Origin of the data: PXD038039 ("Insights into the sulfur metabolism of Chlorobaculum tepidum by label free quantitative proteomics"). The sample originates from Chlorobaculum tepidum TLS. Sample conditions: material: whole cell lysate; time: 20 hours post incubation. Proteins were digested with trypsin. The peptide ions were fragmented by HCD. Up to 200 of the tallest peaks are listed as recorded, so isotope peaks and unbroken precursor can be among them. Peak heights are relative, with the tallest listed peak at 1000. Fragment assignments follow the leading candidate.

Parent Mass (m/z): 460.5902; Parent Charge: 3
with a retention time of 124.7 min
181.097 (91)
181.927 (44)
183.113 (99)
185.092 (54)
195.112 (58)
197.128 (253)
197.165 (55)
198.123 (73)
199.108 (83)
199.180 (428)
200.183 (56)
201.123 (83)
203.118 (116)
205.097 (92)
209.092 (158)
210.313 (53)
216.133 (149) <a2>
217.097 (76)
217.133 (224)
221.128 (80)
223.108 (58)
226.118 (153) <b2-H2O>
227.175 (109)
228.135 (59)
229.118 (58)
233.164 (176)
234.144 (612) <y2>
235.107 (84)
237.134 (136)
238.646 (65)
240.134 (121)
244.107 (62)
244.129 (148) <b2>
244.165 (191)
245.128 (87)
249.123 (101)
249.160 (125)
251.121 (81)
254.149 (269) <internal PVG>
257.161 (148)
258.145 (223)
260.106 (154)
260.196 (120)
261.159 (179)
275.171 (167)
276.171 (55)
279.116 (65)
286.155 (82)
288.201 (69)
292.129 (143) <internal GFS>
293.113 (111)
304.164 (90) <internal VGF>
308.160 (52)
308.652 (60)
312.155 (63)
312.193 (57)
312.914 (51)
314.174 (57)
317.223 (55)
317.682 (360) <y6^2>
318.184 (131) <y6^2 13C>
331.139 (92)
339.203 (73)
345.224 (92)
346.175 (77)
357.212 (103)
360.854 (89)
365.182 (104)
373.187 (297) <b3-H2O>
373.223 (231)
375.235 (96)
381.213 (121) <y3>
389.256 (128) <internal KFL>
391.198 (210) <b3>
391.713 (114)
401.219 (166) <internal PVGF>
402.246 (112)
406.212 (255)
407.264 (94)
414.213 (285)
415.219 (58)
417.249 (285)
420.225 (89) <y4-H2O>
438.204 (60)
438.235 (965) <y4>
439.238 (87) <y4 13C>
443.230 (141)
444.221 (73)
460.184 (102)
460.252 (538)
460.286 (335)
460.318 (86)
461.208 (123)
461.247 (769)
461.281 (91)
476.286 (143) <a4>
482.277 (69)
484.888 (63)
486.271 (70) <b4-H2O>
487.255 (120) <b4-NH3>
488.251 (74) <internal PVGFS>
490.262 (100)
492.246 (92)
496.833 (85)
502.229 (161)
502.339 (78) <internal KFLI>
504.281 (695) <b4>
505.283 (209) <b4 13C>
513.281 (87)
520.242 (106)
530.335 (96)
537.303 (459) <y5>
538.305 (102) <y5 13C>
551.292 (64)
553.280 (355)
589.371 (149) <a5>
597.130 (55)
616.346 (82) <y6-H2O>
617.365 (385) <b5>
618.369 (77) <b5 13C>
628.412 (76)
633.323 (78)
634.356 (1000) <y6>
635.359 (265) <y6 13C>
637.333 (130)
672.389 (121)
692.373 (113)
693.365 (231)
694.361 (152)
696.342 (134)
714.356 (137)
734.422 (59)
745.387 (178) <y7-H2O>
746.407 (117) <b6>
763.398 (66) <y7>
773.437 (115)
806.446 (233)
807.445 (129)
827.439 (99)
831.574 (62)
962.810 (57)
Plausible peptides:
#1 DKFLIEPVGFSK, 99%
Modifications: none
Monoisotopic mass: 1378.7497 Da
Share of listed intensity explained: 39%
Bonds covered: 9 of 11
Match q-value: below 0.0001
Organism: Chlorobaculum tepidum
Observed mass: 1378.749 Da